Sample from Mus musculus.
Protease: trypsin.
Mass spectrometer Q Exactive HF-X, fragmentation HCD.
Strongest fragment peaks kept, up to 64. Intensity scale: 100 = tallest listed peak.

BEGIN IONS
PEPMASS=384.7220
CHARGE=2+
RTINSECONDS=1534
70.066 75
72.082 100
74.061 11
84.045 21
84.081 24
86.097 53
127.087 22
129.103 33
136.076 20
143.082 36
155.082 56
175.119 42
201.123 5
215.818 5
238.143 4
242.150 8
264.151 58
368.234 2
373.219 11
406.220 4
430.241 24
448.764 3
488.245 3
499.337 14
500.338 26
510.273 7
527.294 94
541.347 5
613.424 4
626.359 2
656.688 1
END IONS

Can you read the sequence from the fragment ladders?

The precursor sits at m/z 384.7220 with charge 2+, so the neutral mass is 767.429 Da.

The y series goes from the C-terminus, and its starting value is water plus a proton (19.018):
y1 175.119: +156.101 = R
y3 373.219: +198.100 = a mass that would fit P + T
y4 430.241: +57.022 = G
y5 527.294: +97.053 = P
y6 626.359: +99.065 = V
Subtract the last y ion from the whole peptide (MH+): 142.08 = possibly A + A

b series from the N-terminal end, starting value H+ (1.007):
b2 143.082: +142.075 = possibly A + A
b3 242.150: +99.068 = V

These steps get as far as [142.075]VPG[198.100]R, leaving the gaps open.

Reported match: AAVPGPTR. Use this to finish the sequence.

142.075: AA, 142.074 by calculation
198.100: PT, 198.100 by calculation
Whole peptide: calculated 767.429 Da, measured 767.429.

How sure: very high, 99%
Annotated peaks: 175.119 [y1]; 373.219 [y3]; 430.241 [y4]; 527.294 [y5]; 264.151 [y5(2+)]; 626.359 [y6]; 143.082 [b2]; 242.150 [b3]; 510.273 [y5-17]; 127.087 [internal-PG-28]; 155.082 [internal-PG]; 70.066 [imm P]; 72.082 [imm V]; 74.061 [imm T]